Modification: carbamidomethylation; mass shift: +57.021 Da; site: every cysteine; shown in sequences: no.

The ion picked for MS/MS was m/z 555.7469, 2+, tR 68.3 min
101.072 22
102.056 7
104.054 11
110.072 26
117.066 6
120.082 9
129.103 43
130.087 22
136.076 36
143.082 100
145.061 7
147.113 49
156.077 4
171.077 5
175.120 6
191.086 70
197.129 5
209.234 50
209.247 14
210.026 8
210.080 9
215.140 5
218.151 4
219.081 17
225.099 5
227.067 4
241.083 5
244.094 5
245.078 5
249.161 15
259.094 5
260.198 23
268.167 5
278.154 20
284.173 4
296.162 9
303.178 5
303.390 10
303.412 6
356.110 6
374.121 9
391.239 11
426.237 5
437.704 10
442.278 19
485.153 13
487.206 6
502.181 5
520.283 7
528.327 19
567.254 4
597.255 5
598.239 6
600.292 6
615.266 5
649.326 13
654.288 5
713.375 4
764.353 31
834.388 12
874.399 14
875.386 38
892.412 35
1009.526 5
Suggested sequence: SMQDEELMK
Estimated confidence: near certain, 99%
Modifications: none
Chemical formula: C44H75N11O18S2
Calculated mass: 1109.4733 Da
Precursor mass error: +5.4 ppm
Share of listed intensity explained: 47%
Bond coverage: 7 of 8
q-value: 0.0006
Observed mass: 1109.479 Da
Cleavage: one end was not made by the enzyme
Order not shown by the fragments: S1-M2
Fragment assignments: 147.113 is y(1) +K, 278.154 is y(2) +M, 391.239 is y(3) +L, 520.283 is y(4) +E, 649.326 is y(5) +E, 764.353 is y(6) +D, 892.412 is y(7) +Q, 219.081 is b(2) +SM, 129.103 is y(1)-H2O, 130.087 is y(1)-NH3, 874.399 is y(7)-H2O, 875.386 is y(7)-NH3, 437.704 is y(7)-H2O++, 191.086 is a(2), 356.110 is internal-DEE-H2O, 374.121 is internal-DEE, 487.206 is internal-DEEL, 502.181 is internal-QDEE, 101.072 is imm Q, 102.056 is imm E, 104.054 is imm M

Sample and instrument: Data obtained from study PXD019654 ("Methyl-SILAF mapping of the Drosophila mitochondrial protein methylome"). The sample originates from Drosophila melanogaster. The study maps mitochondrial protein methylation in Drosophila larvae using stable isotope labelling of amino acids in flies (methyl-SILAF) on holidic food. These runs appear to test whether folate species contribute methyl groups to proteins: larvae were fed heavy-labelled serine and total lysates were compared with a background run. Digestion protease: trypsin. Fragmentation by HCD.